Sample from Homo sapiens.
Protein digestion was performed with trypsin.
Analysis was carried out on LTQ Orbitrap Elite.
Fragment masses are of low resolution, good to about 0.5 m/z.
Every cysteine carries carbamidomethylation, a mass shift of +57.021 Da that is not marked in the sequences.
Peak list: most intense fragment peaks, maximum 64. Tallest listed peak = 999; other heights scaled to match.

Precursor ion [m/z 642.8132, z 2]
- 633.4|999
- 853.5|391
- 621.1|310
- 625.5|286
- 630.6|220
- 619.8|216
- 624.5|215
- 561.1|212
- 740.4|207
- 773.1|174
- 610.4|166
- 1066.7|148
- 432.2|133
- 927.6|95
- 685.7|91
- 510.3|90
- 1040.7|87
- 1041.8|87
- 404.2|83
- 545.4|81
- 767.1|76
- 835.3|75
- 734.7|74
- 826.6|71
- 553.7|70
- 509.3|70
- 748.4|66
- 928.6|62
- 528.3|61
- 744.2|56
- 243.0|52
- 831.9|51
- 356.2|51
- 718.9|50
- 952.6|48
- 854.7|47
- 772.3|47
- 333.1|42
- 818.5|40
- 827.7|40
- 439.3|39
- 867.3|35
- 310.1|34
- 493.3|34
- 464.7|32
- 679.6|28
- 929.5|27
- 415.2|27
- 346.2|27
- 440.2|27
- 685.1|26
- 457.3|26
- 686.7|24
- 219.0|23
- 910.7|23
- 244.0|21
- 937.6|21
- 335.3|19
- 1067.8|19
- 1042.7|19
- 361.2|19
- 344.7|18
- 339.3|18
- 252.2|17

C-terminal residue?
That is arginine (R).

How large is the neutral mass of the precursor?
Applying (m/z − 1.00728) × 2 yields 1283.612 Da.

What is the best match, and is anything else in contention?
AM[+15.9949]NVLTEAEER[+6.0201] (secure)

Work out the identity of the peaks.
b2+ at 219.0; y2+ at 310.1; b3+ at 333.1; a4+ at 404.2; b4-NH3+ at 415.2; b4+ at 432.2; y3+ at 439.3; y4-NH3+ at 493.3; y4+ at 510.3; b5-NH3+ at 528.3; b5+ at 545.4; precursor-H2O++ at 633.4; y6+ at 740.4; y7+ at 853.5; y7+ M+1 at 854.7; y8+ at 952.6; y9+ at 1066.7; y9+ M+1 at 1067.8

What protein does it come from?
Structural maintenance of chromosomes protein 2 (SMC2, O95347), residues 987 to 997.